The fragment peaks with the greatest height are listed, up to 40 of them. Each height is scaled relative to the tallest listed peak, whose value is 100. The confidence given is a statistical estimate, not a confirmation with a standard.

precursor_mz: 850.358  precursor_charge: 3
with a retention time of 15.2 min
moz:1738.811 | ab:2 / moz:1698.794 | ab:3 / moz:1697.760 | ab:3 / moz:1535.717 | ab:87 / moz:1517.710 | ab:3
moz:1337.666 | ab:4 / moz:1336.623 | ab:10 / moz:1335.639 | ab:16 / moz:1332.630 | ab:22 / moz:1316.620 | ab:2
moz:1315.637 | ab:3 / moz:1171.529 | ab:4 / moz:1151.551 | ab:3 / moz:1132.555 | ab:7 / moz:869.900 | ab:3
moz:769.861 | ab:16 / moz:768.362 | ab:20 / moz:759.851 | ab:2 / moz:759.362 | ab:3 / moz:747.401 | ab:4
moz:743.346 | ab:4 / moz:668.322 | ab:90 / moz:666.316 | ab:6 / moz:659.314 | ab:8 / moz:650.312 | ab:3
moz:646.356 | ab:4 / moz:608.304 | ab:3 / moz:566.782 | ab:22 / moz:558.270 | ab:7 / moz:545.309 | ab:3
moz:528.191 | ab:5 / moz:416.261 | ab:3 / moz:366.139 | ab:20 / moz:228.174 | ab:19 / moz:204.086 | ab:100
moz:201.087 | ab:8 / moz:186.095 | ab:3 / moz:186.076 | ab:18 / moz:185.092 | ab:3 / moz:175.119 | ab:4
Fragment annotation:
  175.119 y1+ +R
  416.261 y3+ +QI
  545.309 y4+ +E
  646.356 y5+ +T
  747.401 y6+ +T
  1132.555 y10+
  566.782 y10++
  201.087 b2+ +AE
  558.270 y10-NH3++
  186.076 ox HexNAc-H2O
  204.086 ox HexNAc
  366.139 ox HexHexNAc
  528.191 ox Hex2HexNAc
  768.362 Y1++
  869.900 Y2++
  1332.630 Y0+
  1535.717 Y1+
  1738.811 Y2+
  185.092 internal-PS
Possible sequences:
  AEPSSN(HexNAc2Hex5)TTEQIR (90%)
Chemical formula: C99H165N19O58 | Monoisotopic mass: 2548.0546 Da | Explained intensity: 62% | Cleavages seen: 6 of 11 | From protein: Superoxide dismutase [Cu-Zn] (SOD3, A0A9L0SUY6) | Location: 77-88 | Measured neutral mass: 2548.052 Da

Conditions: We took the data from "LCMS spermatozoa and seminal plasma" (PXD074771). The analysed material came from Equus caballus. Conditions of this sample: material: seminal plasma. Cleavage enzyme: trypsin. For these measurements the instrument was Q Exactive HF and fragmentation was done by HCD.